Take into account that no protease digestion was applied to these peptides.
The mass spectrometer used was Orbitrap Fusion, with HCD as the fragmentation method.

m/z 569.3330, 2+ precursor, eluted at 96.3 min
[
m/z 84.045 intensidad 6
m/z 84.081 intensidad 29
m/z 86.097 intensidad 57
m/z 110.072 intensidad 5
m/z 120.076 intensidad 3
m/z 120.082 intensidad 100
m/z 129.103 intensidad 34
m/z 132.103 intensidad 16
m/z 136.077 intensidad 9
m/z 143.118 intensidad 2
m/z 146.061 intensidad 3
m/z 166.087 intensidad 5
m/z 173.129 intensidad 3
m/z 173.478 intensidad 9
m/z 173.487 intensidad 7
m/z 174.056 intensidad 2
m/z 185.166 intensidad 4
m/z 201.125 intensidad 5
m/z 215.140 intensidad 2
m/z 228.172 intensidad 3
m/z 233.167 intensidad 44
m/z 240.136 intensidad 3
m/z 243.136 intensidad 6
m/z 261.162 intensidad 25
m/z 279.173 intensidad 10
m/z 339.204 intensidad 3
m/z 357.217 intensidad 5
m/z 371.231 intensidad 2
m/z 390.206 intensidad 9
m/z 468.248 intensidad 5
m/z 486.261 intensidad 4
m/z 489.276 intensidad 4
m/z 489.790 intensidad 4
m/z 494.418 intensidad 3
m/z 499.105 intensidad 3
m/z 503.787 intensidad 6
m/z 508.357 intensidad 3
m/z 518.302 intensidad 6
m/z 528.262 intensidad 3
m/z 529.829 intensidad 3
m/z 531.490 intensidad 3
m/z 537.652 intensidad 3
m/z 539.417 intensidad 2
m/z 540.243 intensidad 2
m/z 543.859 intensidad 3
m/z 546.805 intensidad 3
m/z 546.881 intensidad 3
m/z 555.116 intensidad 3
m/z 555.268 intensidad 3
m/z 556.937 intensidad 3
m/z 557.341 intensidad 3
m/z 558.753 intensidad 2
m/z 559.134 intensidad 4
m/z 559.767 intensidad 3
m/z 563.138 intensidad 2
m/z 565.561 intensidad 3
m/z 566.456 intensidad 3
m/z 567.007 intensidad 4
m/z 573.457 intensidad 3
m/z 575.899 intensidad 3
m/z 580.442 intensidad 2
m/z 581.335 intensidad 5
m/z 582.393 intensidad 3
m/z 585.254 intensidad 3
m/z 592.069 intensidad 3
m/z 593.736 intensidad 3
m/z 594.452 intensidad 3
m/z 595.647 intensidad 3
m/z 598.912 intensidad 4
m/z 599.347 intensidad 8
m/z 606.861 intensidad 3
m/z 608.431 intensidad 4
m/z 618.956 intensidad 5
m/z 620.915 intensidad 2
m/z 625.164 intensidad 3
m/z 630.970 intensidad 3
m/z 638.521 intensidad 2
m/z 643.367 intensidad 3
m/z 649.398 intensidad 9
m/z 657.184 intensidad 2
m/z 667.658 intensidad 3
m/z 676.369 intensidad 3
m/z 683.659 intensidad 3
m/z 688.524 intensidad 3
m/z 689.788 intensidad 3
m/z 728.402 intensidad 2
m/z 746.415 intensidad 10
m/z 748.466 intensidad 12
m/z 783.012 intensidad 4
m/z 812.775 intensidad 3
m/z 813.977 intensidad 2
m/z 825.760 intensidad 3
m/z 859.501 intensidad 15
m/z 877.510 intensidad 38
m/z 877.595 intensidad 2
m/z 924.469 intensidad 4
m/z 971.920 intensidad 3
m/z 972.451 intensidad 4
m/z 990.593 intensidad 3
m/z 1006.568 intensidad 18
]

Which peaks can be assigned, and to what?
mz,ion
132.103,y(1)
279.173,y(2)
649.398,y(5)
748.466,y(6)
877.510,y(7)
990.593,y(8)
261.162,b(2)
390.206,b(3)
489.276,b(4)
746.415,b(6)
859.501,b(7)
1006.568,b(8)
503.787,b(8)²⁺
728.402,b(6)-H2O
233.167,a(2)
215.140,int LE-CO
228.172,int VK
243.136,int LE
339.204,int EVK-H2O
357.217,int EVK
371.231,int KEL
486.261,int EVKE
518.302,int KELF
84.045,immonium E-H2O
84.081,immonium K-NH3
86.097,immonium L/I
120.082,immonium F

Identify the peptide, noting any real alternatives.
FLEVKELFL [0.99]

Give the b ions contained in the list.
b2, b3, b4, b6, b7 and b8.

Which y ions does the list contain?
y1, y2, y5, y6, y7 and y8.

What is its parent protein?
Peroxisomal targeting signal 1 receptor (PEX5, P50542), residues 468 to 476.